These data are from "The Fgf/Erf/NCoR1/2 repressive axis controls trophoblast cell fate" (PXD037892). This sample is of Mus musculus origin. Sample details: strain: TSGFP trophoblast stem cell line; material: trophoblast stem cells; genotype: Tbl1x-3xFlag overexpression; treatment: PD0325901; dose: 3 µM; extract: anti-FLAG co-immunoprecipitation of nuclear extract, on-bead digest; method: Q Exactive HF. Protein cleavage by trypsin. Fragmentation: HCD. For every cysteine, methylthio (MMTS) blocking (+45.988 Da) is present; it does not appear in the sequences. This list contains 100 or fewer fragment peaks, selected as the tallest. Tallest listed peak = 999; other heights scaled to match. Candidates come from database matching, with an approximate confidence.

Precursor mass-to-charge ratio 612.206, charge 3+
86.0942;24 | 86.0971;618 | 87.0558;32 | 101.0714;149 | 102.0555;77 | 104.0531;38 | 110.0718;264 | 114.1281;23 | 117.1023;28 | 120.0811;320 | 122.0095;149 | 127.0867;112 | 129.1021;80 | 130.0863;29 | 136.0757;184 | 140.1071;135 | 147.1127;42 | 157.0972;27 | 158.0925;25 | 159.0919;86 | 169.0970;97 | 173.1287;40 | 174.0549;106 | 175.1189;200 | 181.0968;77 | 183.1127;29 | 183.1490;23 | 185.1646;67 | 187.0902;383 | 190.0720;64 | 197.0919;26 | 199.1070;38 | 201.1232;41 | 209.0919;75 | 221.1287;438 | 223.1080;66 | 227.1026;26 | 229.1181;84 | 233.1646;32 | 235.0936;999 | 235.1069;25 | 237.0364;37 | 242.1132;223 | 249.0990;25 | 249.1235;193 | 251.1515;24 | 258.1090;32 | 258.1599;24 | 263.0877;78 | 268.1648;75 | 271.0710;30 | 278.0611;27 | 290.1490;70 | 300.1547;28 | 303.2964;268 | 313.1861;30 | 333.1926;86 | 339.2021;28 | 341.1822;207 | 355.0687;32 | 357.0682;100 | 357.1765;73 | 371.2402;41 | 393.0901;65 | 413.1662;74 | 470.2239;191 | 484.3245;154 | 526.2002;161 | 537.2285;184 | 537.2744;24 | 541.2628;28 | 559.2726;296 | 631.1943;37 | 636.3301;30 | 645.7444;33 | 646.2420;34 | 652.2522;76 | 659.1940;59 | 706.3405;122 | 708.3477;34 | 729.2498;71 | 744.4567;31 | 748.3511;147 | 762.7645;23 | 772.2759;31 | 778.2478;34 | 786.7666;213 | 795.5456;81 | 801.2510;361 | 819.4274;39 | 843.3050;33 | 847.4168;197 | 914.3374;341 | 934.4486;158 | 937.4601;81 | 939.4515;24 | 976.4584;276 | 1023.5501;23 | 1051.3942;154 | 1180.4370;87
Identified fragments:
mz,ion
175.12,y1 +R
537.23,y4 +NCV
652.25,y5 +D
801.25,y6 +C
914.34,y7 +L
1051.39,y8 +H
526.20,y8++
1180.44,y9 +E
729.25,y11++ +CQ
786.77,y12++ +D
843.31,y13++ +L
263.09,b2 +CL
158.09,y1-NH3
645.74,y10-H2O++
646.24,y10-NH3++
778.25,y12-NH3++
122.01,a1
235.09,a2
393.09,int(DCQ)
86.10,immonium L/I
87.06,immonium N
101.07,immonium Q
102.06,immonium E
110.07,immonium H
Peptide: CLDCQEHLCDNCVR (99%)
Modified residues: only the fixed ones
Theoretical neutral mass: 1833.5927 Da
Backbone bonds with an ion: 10 of 13
From protein: E3 ubiquitin-protein ligase TRIM71 (Trim71, Q1PSW8)
Neutral mass: 1833.596 Da
Stretches of unproven order: C4-Q5, N11-V13
Likely also present: TFEVCDLPVR [z=2] - b2 249.12, y3 371.24, y4 484.32, y6 748.35, y7 847.42, y8 976.46